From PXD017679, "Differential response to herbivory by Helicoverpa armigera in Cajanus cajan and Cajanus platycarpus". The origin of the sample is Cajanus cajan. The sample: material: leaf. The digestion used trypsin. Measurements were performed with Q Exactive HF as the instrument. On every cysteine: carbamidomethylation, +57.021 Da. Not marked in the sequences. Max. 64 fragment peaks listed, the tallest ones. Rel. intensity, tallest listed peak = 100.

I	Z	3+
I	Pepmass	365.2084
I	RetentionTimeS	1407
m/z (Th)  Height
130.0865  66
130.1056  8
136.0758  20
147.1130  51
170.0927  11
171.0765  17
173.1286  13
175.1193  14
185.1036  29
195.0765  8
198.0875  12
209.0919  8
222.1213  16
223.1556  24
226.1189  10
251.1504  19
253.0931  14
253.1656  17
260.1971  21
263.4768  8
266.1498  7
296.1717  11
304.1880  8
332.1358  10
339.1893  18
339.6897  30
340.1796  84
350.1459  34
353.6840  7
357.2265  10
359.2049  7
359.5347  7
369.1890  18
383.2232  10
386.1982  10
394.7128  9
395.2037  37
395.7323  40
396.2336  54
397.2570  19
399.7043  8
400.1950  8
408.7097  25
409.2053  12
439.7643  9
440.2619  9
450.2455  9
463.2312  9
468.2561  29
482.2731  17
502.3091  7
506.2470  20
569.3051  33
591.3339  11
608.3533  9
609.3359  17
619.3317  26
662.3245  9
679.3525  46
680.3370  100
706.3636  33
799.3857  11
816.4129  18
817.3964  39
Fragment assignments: 147.11: y1 +K; 260.20: y2 +I; 397.26: y3 +H; 609.34: y5 +PD; 383.22: y6^2 +R; 439.76: y7^2 +L; 130.09: y1-17; 198.09: b2-18; 468.26: b4-17; 679.35: b6-18; 680.34: b6-17; 340.18: b6-18^2; 816.41: b7-18; 817.40: b7-17; 408.71: b7-18^2; 409.21: b7-17^2; 359.20: precursor-18^3; 359.53: precursor-17^3; 223.16: HI-28 internal; 251.15: HI internal; 253.09: DH internal; 350.15: PDH internal; 357.23: SLR internal; 369.19: RPD internal; 463.23: PDHI internal; 482.27: LRPD internal; 506.25: RPDH internal; 440.26: y7^2 iso1
ID: QSLRPDHIK
Estimated confidence: near certain, 99%
Mods: none; Molecular formula: C47H80N16O14; Calculated monoisotopic mass: 1092.6040 Da; Intensity explained: 56%; From protein: RNA helicase (KK1_016781, A0A151T5F4); Location: 176-184; Species: Cajanus cajan